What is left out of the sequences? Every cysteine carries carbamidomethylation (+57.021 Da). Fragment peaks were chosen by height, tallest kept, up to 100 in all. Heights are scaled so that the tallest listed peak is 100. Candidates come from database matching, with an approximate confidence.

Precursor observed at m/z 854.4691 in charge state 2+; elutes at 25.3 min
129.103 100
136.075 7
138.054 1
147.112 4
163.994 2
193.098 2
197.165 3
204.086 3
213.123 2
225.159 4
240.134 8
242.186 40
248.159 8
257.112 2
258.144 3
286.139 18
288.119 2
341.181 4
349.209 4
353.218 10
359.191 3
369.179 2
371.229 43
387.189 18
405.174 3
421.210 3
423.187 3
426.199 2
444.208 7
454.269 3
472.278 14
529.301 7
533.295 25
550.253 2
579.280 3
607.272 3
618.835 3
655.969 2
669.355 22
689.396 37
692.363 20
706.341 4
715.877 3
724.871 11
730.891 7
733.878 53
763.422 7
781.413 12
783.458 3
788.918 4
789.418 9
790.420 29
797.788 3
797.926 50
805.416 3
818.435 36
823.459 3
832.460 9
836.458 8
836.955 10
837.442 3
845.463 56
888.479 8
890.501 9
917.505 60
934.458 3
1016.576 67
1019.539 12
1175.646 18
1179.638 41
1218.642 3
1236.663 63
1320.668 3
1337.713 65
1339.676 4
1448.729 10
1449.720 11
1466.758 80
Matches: {"LKETGYVVERPSTTK": "high"}
Calculated mass: 1706.9203 Da
Precursor error: +2.0 ppm
Explained intensity: 88%
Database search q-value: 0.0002
Protein match: Bcl-2-associated transcription factor 1 (BCLAF1, Q9NYF8)
Measured neutral mass: 1706.924 Da
Stretches of unproven order: P11-S12
Peak identities: 129.10 -> y1-H2O | 136.08 -> Imm-Y | 147.11 -> y1 | 225.16 -> b2-NH3 | 240.13 -> internal-KE-H2O | 242.19 -> b2 | 248.16 -> y2 | 258.14 -> internal-KE | 286.14 -> internal-PST | 288.12 -> internal-ETG | 341.18 -> internal-KET-H2O | 349.21 -> y3 | 353.22 -> b3-H2O | 359.19 -> internal-KET | 371.23 -> b3 | 387.19 -> internal-PSTT | 421.21 -> internal-TGYV | 454.27 -> b4-H2O | 472.28 -> b4 | 529.30 -> b5 | 533.30 -> y5 | 618.84 -> y11(2+) | 669.36 -> y12(2+) | 689.40 -> y6 | 692.36 -> b6 | 724.87 -> y13-H2O(2+) | 730.89 -> b13(2+) | 733.88 -> y13(2+) | 781.41 -> b14(2+) | 788.92 -> y14-H2O(2+) | 789.42 -> y14-NH3(2+) | 797.93 -> y14(2+) | 818.44 -> y7 | 845.46 -> parent-H2O(2+) | 890.50 -> b8 | 917.51 -> y8 | 1016.58 -> y9 | 1019.54 -> b9 | 1175.65 -> b10 | 1179.64 -> y10 | 1218.64 -> y11-H2O | 1236.66 -> y11 | 1320.67 -> y12-NH3 | 1337.71 -> y12 | 1448.73 -> y13-H2O | 1449.72 -> y13-NH3 | 1466.76 -> y13

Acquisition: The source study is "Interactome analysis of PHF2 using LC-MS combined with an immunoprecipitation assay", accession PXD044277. The material is from Homo sapiens. Enzyme: trypsin. Setup: Q Exactive, HCD.